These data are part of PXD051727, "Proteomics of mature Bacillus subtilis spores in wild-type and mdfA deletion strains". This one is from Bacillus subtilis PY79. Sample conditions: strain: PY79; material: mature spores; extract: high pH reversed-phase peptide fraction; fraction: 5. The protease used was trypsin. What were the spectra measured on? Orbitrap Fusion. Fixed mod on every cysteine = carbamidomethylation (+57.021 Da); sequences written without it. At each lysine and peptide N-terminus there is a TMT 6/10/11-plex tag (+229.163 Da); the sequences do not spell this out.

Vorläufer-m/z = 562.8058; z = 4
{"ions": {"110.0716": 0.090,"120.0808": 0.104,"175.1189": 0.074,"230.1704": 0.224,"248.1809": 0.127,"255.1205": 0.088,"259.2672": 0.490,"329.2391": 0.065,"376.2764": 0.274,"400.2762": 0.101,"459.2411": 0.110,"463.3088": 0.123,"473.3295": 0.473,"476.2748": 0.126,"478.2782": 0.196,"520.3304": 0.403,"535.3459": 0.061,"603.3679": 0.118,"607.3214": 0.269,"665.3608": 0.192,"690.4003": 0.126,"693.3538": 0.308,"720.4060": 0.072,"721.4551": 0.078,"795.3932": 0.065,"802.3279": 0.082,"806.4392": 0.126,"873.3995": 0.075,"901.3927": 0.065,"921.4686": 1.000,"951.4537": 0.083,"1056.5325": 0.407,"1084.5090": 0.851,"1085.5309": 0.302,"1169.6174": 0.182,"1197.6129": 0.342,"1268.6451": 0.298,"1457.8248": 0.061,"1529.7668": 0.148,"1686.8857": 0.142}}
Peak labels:
ion	m/z
y1 +K	376.2764
y2 +S	463.3088
y3 +G	520.3304
b2 +DN	459.2411
b4 +PH	693.3538
b5 +L	806.4392
b6 +D	921.4686
b8 +YI	1197.6129
b9 +A	1268.6451
y4-CH4SO	603.3679
y5-CH4SO	690.4003
a4	665.3608
a8	1169.6174
imm. H	110.0716
cleaved tag	230.1704
Likeliest peptide: DNPHLDYIAILSM[+15.9949]GSK, 99%
PTMs: oxidation on M13 | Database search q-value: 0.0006 | Source protein: Oligoribonuclease NrnB (nrnB, O31824) | Protein positions: 243-258 | Organism: Bacillus subtilis | Observed mass: 2247.194 Da | Order not fixed by the main ion series: D1-N2, P3-H4, Y7-I8, I10-M13
Probably co-isolated: VM[+15.9949]FDGSSIEGFVR [z=3] - y1 175.1189, b2 476.2748, y4 478.2782, y5 607.3214, y6 720.4060, b5 795.3932